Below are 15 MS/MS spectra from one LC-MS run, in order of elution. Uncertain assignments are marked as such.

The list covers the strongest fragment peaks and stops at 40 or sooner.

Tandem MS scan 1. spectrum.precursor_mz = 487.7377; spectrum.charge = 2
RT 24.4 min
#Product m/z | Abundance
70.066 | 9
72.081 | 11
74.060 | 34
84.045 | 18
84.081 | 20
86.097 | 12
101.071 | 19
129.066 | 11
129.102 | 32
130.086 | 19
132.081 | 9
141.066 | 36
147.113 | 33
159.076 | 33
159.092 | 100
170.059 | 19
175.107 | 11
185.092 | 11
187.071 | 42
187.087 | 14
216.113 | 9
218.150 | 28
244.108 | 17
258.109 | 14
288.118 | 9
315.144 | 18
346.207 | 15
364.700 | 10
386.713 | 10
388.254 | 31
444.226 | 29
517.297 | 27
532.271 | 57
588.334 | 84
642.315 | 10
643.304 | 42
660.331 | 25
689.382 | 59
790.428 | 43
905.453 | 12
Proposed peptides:
  AGWQGEAQK | 98%
Chemical formula: C42H63N13O14
Explained peaks: [(147.11, "y1"), (346.21, "y3"), (532.27, "y5"), (660.33, "y6"), (129.07, "b2"), (315.14, "b3"), (129.10, "y1-18"), (130.09, "y1-17"), (642.32, "y6-18"), (643.30, "y6-17"), (101.07, "a2"), (258.11, "internal-GEA"), (84.05, "immonium E-18"), (84.08, "immonium K-17"), (159.09, "immonium W")]

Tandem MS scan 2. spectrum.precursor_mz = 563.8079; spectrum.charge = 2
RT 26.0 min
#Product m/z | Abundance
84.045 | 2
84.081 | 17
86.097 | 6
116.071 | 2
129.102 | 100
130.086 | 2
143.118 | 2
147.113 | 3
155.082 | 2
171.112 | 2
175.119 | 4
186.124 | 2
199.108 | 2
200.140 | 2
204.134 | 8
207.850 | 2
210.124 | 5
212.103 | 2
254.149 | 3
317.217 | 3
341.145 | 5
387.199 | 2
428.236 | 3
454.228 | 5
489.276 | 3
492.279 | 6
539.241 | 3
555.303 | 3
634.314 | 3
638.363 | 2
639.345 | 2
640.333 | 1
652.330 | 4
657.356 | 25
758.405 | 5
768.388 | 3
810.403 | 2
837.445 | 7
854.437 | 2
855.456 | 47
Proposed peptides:
  [Acetyl]-TKPTPNEIGK | 99%
Chemical formula: C49H83N13O17
Explained peaks: [(147.11, "y1"), (204.13, "y2"), (317.22, "y3"), (657.36, "y6"), (758.41, "y7"), (855.46, "y8"), (428.24, "y8(2+)"), (492.28, "y9(2+)"), (810.40, "b7"), (129.10, "y1-18"), (130.09, "y1-17"), (186.12, "y2-18"), (639.35, "y6-18"), (640.33, "y6-17"), (837.45, "y8-18"), (254.15, "b2-18"), (116.07, "a1"), (143.12, "internal-IG-28"), (171.11, "internal-IG"), (199.11, "internal-PT"), (212.10, "internal-PN"), (341.15, "internal-PNE"), (454.23, "internal-PNEI"), (539.24, "internal-PTPNE"), (652.33, "internal-PTPNEI"), (84.05, "immonium E-18"), (84.08, "immonium K-17"), (86.10, "immonium L/I")]

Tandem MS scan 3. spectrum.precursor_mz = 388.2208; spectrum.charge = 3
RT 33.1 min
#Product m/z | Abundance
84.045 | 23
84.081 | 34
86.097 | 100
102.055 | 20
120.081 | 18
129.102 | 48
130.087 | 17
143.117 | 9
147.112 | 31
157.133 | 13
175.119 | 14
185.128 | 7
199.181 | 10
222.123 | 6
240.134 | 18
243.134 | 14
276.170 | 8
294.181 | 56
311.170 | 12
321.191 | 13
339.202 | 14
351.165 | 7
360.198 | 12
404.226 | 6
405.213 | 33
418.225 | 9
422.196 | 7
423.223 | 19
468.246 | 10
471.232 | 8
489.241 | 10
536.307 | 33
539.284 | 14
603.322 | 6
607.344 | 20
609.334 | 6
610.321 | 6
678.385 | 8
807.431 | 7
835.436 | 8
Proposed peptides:
  QKVEAALEFK | 99%
Chemical formula: C53H87N13O16
Explained peaks: [(147.11, "y1"), (294.18, "y2"), (423.22, "y3"), (536.31, "y4"), (607.34, "y5"), (678.39, "y6"), (807.43, "y7"), (129.10, "y1-18"), (130.09, "y1-17"), (276.17, "y2-18"), (405.21, "y3-18"), (240.13, "b2-17"), (120.08, "b2-18(2+)"), (339.20, "b3-17"), (468.25, "b4-17"), (539.28, "b5-17"), (609.33, "b6-18"), (610.32, "b6-17"), (157.13, "internal-AL-28"), (185.13, "internal-AL"), (243.13, "internal-LE"), (84.05, "immonium E-18"), (84.08, "immonium K-17"), (86.10, "immonium L/I"), (102.06, "immonium E")]

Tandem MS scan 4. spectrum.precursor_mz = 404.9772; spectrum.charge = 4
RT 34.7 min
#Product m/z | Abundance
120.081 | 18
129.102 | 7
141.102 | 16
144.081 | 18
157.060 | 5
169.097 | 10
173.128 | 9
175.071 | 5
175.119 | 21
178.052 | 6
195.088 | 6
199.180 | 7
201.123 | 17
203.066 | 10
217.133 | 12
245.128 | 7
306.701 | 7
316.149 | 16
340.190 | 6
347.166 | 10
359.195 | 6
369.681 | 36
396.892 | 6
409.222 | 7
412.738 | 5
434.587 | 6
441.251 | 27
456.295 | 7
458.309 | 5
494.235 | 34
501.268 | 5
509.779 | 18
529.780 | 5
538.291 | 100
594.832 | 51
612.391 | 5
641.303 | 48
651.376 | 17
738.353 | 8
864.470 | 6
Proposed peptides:
  ISDLIGHGPDRPALR | 99%
Chemical formula: C70H117N23O21
Explained peaks: [(175.12, "y1"), (456.30, "y4"), (612.39, "y5"), (306.70, "y5(2+)"), (412.74, "y7(2+)"), (441.25, "y8(2+)"), (509.78, "y9(2+)"), (340.19, "y9(3+)"), (538.29, "y10(2+)"), (359.20, "y10(3+)"), (594.83, "y11(2+)"), (396.89, "y11(3+)"), (651.38, "y12(2+)"), (434.59, "y12(3+)"), (201.12, "b2"), (316.15, "b3"), (864.47, "y8-17"), (501.27, "y9-17(2+)"), (529.78, "y10-17(2+)"), (173.13, "a2"), (175.07, "internal-SD-28"), (195.09, "internal-GH"), (203.07, "internal-SD")]
Probable second peptide in the scan: APFFGDR, 2+, precursor 405.20. Ions: b2 169.10, y3 347.17, y4 494.24, y5 641.30, y6 738.35

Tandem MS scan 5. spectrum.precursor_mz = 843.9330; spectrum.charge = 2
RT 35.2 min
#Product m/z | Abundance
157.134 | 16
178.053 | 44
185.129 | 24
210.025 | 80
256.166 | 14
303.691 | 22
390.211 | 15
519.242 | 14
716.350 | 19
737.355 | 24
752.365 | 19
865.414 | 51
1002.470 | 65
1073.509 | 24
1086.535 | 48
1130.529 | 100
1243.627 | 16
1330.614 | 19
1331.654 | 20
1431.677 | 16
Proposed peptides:
  ALATSLGAHQAFESGAR | 99%
Chemical formula: C72H115N23O24
Explained peaks: [(390.21, "y4"), (519.24, "y5"), (737.36, "y7"), (865.41, "y8"), (1002.47, "y9"), (1073.51, "y10"), (1130.53, "y11"), (1243.63, "y12"), (1431.68, "y14"), (716.35, "y14(2+)"), (185.13, "b2"), (256.17, "b3"), (157.13, "a2")]

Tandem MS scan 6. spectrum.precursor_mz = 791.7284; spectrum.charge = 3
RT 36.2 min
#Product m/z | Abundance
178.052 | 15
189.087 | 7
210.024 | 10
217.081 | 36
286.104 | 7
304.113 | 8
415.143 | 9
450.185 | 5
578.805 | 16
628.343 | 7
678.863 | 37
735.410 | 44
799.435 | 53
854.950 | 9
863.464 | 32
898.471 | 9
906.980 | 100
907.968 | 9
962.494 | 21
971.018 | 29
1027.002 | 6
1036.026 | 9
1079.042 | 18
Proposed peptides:
  TDSEQSQQLTVGVVAESRPGER | 90%
Chemical formula: C96H161N31O39
Explained peaks: [(578.81, "y11(2+)"), (628.34, "y12(2+)"), (678.86, "y13(2+)"), (735.41, "y14(2+)"), (799.44, "y15(2+)"), (863.46, "y16(2+)"), (906.98, "y17(2+)"), (971.02, "y18(2+)"), (1079.04, "y20(2+)"), (217.08, "b2"), (304.11, "b3"), (854.95, "y16-17(2+)"), (898.47, "y17-17(2+)"), (962.49, "y18-17(2+)"), (286.10, "b3-18"), (415.14, "b4-18"), (1027.00, "b20-17(2+)"), (189.09, "a2")]

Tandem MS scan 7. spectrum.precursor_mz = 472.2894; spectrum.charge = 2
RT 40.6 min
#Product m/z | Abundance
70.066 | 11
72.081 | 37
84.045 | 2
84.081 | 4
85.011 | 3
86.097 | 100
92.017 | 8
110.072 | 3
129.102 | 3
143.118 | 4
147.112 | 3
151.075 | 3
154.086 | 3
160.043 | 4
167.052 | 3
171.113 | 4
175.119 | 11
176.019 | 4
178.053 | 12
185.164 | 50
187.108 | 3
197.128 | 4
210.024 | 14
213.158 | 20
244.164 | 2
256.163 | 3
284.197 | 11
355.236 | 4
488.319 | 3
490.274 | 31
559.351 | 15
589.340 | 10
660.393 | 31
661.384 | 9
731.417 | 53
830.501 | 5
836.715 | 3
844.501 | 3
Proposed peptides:
  VLAAVPFAR | 99%
Chemical formula: C45H74N12O10
Explained peaks: [(175.12, "y1"), (490.27, "y4"), (589.34, "y5"), (660.39, "y6"), (731.42, "y7"), (844.50, "y8"), (213.16, "b2"), (284.20, "b3"), (355.24, "b4"), (185.16, "a2"), (143.12, "internal-AV-28"), (171.11, "internal-AV"), (197.13, "internal-VP"), (256.16, "internal-LAA"), (70.07, "immonium P"), (72.08, "immonium V"), (86.10, "immonium L/I")]

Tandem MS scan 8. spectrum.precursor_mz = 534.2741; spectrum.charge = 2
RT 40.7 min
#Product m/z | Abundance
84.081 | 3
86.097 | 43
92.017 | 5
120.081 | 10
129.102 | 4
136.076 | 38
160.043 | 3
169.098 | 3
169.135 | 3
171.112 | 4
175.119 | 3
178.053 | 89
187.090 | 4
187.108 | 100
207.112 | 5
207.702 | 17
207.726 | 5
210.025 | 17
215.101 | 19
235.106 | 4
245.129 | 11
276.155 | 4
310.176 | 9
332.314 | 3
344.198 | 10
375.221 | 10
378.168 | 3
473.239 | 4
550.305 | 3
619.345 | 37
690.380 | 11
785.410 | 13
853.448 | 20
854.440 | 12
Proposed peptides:
  DVYAPFVEK | 99%
Chemical formula: C51H74N10O15
Explained peaks: [(276.16, "y2"), (375.22, "y3"), (619.35, "y5"), (310.18, "y5(2+)"), (690.38, "y6"), (853.45, "y7"), (215.10, "b2"), (378.17, "b3"), (129.10, "y1-18"), (187.11, "a2"), (169.10, "internal-AP"), (207.11, "internal-YA-28"), (235.11, "internal-YA"), (245.13, "internal-PF"), (344.20, "internal-PFV"), (473.24, "internal-PFVE"), (84.08, "immonium K-17"), (120.08, "immonium F"), (136.08, "immonium Y")]

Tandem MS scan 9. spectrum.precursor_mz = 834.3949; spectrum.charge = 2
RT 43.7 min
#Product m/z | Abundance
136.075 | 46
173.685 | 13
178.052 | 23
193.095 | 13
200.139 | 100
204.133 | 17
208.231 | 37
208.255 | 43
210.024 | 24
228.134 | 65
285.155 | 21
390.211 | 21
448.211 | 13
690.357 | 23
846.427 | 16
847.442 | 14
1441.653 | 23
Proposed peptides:
  NIGYVDC[Carbamidomethyl]GVSGGVWGK | 90%
Chemical formula: C73H110N20O23S
Explained peaks: [(204.13, "y2"), (390.21, "y3"), (690.36, "y7"), (228.13, "b2"), (285.16, "b3"), (448.21, "b4"), (200.14, "a2"), (136.08, "immonium Y")]

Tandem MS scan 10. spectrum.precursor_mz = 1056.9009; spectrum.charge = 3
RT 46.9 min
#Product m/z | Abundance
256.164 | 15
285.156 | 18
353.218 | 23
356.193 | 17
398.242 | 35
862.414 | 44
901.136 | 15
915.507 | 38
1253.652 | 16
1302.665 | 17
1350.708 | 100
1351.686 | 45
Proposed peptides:
  LAAAAAPPPGALGGEPVKNDDEVIPVELAGTTK | 60%
  another sequence or form | 40%
Explained peaks: [(915.51, "y9"), (1253.65, "y25(2+)"), (1350.71, "y27(2+)"), (256.16, "b3"), (398.24, "b5"), (285.16, "internal-AAAA")]

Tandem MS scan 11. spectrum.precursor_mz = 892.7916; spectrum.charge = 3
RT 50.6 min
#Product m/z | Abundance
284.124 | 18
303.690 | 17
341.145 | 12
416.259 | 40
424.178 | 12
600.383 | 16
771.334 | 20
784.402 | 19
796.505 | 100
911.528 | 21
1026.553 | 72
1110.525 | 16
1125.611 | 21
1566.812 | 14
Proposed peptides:
  ASAGIEGANPELPADGTVDDPVLAGALR | 90%
Chemical formula: C114H186N32O42
Explained peaks: [(416.26, "y4"), (600.38, "y6"), (796.51, "y8"), (911.53, "y9"), (1026.55, "y10"), (1125.61, "y11"), (1566.81, "y16"), (1110.53, "b12"), (284.12, "internal-PAD"), (341.15, "internal-NPE")]

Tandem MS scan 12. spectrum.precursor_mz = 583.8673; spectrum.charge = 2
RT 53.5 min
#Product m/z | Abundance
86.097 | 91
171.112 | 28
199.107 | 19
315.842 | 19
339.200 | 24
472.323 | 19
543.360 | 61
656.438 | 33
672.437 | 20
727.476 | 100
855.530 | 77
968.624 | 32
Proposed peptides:
  TPLQALALALR | 99%
Chemical formula: C53H95N15O14
Explained peaks: [(472.32, "y4"), (543.36, "y5"), (656.44, "y6"), (727.48, "y7"), (855.53, "y8"), (968.62, "y9"), (199.11, "b2"), (171.11, "a2"), (339.20, "internal-PLQ"), (86.10, "immonium L/I")]

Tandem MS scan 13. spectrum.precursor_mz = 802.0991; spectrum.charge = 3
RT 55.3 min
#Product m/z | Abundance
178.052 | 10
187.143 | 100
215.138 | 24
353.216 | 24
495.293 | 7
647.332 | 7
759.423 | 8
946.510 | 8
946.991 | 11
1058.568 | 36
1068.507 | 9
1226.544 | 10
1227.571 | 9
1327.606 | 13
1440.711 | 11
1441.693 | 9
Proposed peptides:
  TLGAGLPLAAVLTSAAIEQEAHDR | 60%
  another sequence or form | 40%
Explained peaks: [(1068.51, "y9"), (1327.61, "y12"), (1440.71, "y13"), (946.51, "y18(2+)"), (215.14, "b2"), (1058.57, "y21-17(2+)"), (495.29, "b6-18"), (187.14, "a2"), (353.22, "internal-PLAA")]

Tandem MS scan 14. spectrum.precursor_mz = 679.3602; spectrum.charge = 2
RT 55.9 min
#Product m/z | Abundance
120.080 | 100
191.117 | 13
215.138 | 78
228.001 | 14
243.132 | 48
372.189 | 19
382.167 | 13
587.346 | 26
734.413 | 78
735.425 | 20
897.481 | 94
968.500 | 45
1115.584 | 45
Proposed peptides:
  ELFAYFAEIVR | 90%
Chemical formula: C66H96N14O17
Explained peaks: [(587.35, "y5"), (734.41, "y6"), (897.48, "y7"), (1115.58, "y9"), (243.13, "b2"), (372.19, "b3-18"), (215.14, "a2"), (120.08, "immonium F")]

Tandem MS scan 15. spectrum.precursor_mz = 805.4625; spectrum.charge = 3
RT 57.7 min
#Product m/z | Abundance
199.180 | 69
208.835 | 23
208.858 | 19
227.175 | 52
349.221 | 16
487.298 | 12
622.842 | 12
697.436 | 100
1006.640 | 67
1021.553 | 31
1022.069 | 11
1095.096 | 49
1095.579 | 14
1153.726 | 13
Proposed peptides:
  LLFTSLGSFGHTFPLVPLAVAAR | 60%
  another sequence or form | 40%
Explained peaks: [(487.30, "y5"), (697.44, "y7"), (349.22, "y7(2+)"), (1006.64, "y10"), (227.18, "b2"), (199.18, "a2")]

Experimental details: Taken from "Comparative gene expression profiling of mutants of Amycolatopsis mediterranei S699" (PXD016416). Sampled organism(s): Amycolatopsis mediterranei S699. Cells lysed in SDS/DTT buffer with heat-freeze cycles and bead beating, acetone/TCA precipitation, trypsin digestion (in-solution or in-gel), nanoLC C18 reversed-phase with data-dependent MS/MS on an Orbitrap. Sample conditions: material: cells. Proteolysis: trypsin. Source instrument: Q Exactive.